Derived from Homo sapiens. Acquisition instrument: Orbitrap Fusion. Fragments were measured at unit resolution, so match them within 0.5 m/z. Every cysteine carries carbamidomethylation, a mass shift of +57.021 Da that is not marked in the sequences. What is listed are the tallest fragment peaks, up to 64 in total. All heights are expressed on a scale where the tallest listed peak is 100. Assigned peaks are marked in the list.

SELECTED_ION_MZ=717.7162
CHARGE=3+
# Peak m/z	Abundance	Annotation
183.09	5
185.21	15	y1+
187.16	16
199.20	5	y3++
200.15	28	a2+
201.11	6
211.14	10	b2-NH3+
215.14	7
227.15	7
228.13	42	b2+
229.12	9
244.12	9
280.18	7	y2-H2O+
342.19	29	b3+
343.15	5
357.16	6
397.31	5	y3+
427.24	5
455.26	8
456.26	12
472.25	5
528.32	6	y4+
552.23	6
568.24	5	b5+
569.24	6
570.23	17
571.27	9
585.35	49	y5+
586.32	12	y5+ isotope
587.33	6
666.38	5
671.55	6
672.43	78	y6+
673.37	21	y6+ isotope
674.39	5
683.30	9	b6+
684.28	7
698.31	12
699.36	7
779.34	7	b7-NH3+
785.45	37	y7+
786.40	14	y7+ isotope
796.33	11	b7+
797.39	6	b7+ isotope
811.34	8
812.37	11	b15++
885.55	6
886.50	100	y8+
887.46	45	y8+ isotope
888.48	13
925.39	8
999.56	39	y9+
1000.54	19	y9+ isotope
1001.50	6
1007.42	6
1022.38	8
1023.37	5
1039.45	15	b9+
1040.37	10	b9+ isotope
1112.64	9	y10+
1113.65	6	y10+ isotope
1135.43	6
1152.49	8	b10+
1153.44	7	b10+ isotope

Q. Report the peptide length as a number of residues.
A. Peptide length = 19 residues.

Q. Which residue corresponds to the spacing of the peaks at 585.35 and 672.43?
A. A gap of 87.08 fits serine (S), residue mass 87.03.

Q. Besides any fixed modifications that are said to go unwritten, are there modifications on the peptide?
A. Yes. To report: a heavy SILAC label on R19.

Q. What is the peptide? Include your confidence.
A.
  NLNPEDIDQLITISGMVIR(+10) (99%)

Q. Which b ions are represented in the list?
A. b2, b3, b5, b6, b7, b9, b10 and b15.

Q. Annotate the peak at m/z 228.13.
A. Ion: b2+. m/z: 228.13. Corresponds to the first 2 residues (NL), charge 1+.